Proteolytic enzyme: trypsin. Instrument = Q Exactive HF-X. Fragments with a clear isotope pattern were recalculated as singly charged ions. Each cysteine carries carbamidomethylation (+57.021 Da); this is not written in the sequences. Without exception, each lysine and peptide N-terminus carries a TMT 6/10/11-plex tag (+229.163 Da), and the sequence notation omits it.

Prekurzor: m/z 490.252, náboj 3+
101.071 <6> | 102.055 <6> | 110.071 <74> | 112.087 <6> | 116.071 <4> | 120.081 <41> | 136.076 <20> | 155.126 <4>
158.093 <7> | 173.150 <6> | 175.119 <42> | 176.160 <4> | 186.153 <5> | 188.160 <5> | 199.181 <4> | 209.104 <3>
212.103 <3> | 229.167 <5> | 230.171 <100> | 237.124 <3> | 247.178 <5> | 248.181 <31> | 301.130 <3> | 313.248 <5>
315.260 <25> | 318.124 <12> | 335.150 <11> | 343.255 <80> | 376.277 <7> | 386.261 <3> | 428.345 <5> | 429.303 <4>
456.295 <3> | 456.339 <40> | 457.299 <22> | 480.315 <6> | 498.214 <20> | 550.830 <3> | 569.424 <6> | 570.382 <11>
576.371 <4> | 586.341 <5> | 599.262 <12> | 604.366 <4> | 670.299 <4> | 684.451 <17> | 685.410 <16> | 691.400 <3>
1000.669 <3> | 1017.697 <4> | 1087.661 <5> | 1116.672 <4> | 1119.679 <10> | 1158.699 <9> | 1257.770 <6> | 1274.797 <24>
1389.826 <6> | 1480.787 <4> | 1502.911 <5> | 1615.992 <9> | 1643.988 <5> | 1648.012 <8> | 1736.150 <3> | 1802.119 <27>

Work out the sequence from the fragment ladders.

Neutral precursor mass: 1467.734 Da, from m/z 490.252 at charge 3+.

Here is the y series, read from the C-terminus and starting from water plus a proton (19.018):
y1 175.119: +156.101 = R
y2 335.150: +160.031 = C(+57.02)
y3 498.214: +163.064 = Y
y4 599.262: +101.048 = T
y5 670.299: +71.037 = A
Last y ion to MH+: 798.44 = a gap of unknown composition

Starting from a proton (1.007), the b series reads from the N-terminus:
b1 343.255: +342.248 = L/I with the terminal +229.16
b2 456.339: +113.084 = L/I
b3 570.382: +114.043 = N
b4 685.410: +115.028 = D

Given the precursor mass, the b ion at 685.410 and the y ion at 670.299 break bonds that are 114.04 apart: N

IINDNATYCR, calculated mass 1467.734 Da, is the peptide that was matched. Caveat: nothing in these steps tells L from I.

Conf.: confident, 99%
Explained peaks: immonium R-NH3 112.087 | immonium Y 136.076 | y1-NH3 158.093 | y1 175.119 | intact tag 230.171 | a1 315.260 | y2-NH3 318.124 | y2 335.150 | b1 343.255 | a2 428.345 | b2 456.339 | y3 498.214 | b3 570.382 | y4 599.262 | y5 670.299 | b4 685.410